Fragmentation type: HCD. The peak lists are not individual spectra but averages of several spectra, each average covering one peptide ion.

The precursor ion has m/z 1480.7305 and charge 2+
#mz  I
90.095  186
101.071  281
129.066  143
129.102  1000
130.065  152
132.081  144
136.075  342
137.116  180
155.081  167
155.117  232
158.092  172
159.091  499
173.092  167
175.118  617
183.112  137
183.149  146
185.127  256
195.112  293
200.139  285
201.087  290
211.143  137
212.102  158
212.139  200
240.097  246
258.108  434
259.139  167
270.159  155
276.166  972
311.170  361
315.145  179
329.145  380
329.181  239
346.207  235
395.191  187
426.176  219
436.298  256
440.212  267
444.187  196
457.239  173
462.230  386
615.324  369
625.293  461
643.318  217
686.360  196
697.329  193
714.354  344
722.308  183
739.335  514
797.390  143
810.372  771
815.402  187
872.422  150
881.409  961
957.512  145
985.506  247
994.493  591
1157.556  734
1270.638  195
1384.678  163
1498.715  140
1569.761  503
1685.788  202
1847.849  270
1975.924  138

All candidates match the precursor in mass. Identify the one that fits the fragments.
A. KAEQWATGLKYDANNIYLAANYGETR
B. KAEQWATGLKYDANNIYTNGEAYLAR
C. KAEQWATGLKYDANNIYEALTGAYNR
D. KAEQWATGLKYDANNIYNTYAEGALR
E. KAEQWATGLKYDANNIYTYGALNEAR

A (KAEQWATGLKYDANNIYLAANYGETR).

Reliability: 99%
Fragment annotation:
- y1 +R, 175.118
- y2 +T, 276.166
- y4 +GE, 462.230
- y5 +Y, 625.293
- y6 +N, 739.335
- y7 +A, 810.372
- y8 +A, 881.409
- y9 +L, 994.493
- y10 +Y, 1157.556
- y11 +I, 1270.638
- y12 +N, 1384.678
- y13 +N, 1498.715
- y14 +A, 1569.761
- y16 +YD, 1847.849
- b2 +KA, 200.139
- b3 +E, 329.181
- b4 +Q, 457.239
- b5 +W, 643.318
- b6 +A, 714.354
- b7 +T, 815.402
- b8 +G, 872.422
- b9 +L, 985.506
- y1-17, 158.092
- y2-17, 259.139
- y6-17, 722.308
- b2-17, 183.112
- b3-18, 311.170
- b4-17, 440.212
- b6-17, 697.329
- b7-18, 797.390
- a5, 615.324
- a6, 686.360
- a9, 957.512
- internal AT-18, 155.081
- internal AT, 173.092
- internal LA, 185.127
- internal AE, 201.087
- internal EQ-18, 240.097
- internal EQ, 258.108
- internal QW, 315.145
- internal AEQ, 329.145
- internal EQW-18, 426.176
- internal EQW, 444.187
- imm(Q), 101.071
- imm(Y), 136.075
- imm(W), 159.091